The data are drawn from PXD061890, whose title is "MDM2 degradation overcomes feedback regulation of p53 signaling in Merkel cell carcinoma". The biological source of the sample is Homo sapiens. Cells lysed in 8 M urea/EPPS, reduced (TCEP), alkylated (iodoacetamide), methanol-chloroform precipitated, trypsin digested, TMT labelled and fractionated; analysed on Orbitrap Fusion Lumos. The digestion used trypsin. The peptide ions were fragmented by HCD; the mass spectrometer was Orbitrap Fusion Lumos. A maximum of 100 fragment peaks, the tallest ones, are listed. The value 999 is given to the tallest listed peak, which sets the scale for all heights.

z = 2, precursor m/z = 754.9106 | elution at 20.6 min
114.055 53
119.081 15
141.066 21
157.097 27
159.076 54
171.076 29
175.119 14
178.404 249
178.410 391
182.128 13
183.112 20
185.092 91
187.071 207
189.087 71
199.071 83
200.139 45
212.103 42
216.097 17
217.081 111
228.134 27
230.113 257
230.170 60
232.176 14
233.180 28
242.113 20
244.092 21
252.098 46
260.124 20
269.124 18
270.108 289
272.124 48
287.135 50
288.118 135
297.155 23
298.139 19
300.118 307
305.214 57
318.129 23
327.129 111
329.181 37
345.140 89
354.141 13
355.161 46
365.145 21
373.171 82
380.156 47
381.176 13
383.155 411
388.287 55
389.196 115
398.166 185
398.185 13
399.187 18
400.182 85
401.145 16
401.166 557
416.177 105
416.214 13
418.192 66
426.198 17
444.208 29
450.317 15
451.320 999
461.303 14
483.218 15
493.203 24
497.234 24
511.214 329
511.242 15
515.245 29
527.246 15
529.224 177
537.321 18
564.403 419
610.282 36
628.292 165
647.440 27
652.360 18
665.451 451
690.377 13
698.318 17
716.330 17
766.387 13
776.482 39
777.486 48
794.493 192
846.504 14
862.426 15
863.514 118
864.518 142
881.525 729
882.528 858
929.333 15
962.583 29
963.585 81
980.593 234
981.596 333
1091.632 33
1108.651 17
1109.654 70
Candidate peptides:
  [Acetyl]-AADTQVSETLK[TMTpro] - high
Calculated monoisotopic mass: 1507.8054 Da
Backbone bonds with an ion: 10 of 10
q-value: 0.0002
Protein match: Stalled ribosome sensor GCN1 (GCN1, Q92616)
Order not shown by the fragments: none
Ions assigned: 114.055 is b1; 157.097 is a2; 159.076 is AD-CO internal; 185.092 is b2; 187.071 is AD internal; 189.087 is DT-CO internal; 199.071 is DT-H2O internal; 200.139 is QV-CO internal; 212.103 is TQ-H2O internal; 217.081 is DT internal; 228.134 is QV internal; 230.113 is TQ internal; 270.108 is ADT-H2O internal; 272.124 is a3; 288.118 is ADT internal; 300.118 is b3; 305.214 is cleaved tag; 318.129 is SET internal; 327.129 is DTQ-H2O internal; 329.181 is TQV internal; 345.140 is DTQ internal; 373.171 is a4; 383.155 is b4-H2O; 401.166 is b4; 416.177 is ADTQ internal; 416.214 is TQVS internal; 444.208 is DTQV internal; 451.320 is y1; 511.214 is b5-H2O; 529.224 is b5; 564.403 is y2; 610.282 is b6-H2O; 628.292 is b6; 647.440 is y3-H2O; 665.451 is y3; 776.482 is y4-H2O; 794.493 is y4; 863.514 is y5-H2O; 881.525 is y5; 962.583 is y6-H2O; 980.593 is y6; 1091.632 is y7-NH3; 1108.651 is y7